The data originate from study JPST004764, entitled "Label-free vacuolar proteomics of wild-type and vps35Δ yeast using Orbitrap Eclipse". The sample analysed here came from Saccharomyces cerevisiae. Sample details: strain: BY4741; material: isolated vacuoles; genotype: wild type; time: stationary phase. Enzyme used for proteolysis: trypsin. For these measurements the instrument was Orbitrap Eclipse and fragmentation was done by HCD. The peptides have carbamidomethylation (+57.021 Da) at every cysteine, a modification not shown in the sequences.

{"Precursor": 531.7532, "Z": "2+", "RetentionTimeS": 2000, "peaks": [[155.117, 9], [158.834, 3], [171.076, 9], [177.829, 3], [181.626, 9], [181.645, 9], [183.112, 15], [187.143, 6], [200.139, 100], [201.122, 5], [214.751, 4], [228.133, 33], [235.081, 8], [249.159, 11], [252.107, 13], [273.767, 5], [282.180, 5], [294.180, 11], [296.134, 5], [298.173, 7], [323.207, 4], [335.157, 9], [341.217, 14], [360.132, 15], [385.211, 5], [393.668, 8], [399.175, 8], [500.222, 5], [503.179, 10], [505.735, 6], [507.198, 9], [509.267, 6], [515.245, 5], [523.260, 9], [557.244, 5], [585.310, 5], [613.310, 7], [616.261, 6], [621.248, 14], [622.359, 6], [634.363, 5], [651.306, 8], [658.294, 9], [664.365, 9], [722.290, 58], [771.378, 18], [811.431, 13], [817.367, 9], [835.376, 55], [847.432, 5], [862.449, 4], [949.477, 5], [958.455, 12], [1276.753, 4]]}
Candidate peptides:
1. NLLTNFHGM[+15.9949] (0.99)
Elemental formula: C46H71N13O14S
Theoretical neutral mass: 1061.4964 Da
Precursor error: -4.3 ppm
Share of listed intensity explained: 56%
Bonds covered: 5 of 8
Cleavage: one end was not made by the enzyme
Fragment assignments:
- 200.139: a2
- 228.133: b2
- 296.134: y3-CH4SO
- 323.207: b3-H2O
- 341.217: b3
- 360.132: y3
- 399.175: internal NFH
- 500.222: internal TNFH
- 507.198: y4
- 557.244: y5-CH4SO
- 621.248: y5
- 658.294: y6-CH4SO
- 722.290: y6
- 771.378: y7-CH4SO
- 817.367: y7-H2O
- 835.376: y7